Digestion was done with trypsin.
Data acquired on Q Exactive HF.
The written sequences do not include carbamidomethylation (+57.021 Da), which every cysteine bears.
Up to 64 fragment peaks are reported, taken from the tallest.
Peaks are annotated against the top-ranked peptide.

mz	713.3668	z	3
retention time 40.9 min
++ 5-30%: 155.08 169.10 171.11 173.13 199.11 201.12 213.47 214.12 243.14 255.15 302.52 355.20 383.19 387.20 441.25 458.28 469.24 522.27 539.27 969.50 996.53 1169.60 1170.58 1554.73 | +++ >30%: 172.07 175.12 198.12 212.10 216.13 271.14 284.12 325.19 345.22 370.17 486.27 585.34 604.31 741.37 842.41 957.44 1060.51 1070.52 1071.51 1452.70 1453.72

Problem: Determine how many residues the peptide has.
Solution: A total of 21 residues.

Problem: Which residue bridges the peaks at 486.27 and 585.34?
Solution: Gap 99.07: valine (V), residue mass 99.07.

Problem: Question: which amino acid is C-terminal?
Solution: Arginine (R)

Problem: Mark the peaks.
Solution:
| m/z | ion |
|---|---|
| 175.12 | y_1 |
| 345.22 | y_3 |
| 604.31 | y_6 |
| 741.37 | y_7 |
| 842.41 | y_8 |
| 957.44 | y_9 |
| 1070.52 | y_10 |
| 1169.60 | y_11 |
| 1452.70 | y_14 |
| 216.13 | b_2 |
| 387.20 | b_4 |
| 486.27 | b_5 |
| 585.34 | b_6 |
| 969.50 | b_10 |
| 198.12 | b_2-18 |
| 199.11 | b_2-17 |
| 255.15 | b_3-18 |
| 370.17 | b_4-17 |
| 469.24 | b_5-17 |
| 458.28 | a_5 |
| 169.10 | int PA |
| 171.11 | int AV |
| 172.07 | int GN |
| 173.13 | int VT-28 |
| 201.12 | int VT |
| 214.12 | int NV |
| 271.14 | int GNV |
| 284.12 | int PAD |
| 383.19 | int PADV |

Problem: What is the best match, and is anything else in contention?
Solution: {"SKGNVVTPADVLDTHGSDAVR": "almost certain, 99%"}

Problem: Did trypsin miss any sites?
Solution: Cleavage was missed after K2, for a total of 1.

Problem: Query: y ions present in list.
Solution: y1, y3, y6, y7, y8, y9, y10, y11 and y14.

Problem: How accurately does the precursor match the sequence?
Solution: The error is +1.0 ppm relative to the theoretical m/z of 713.3661.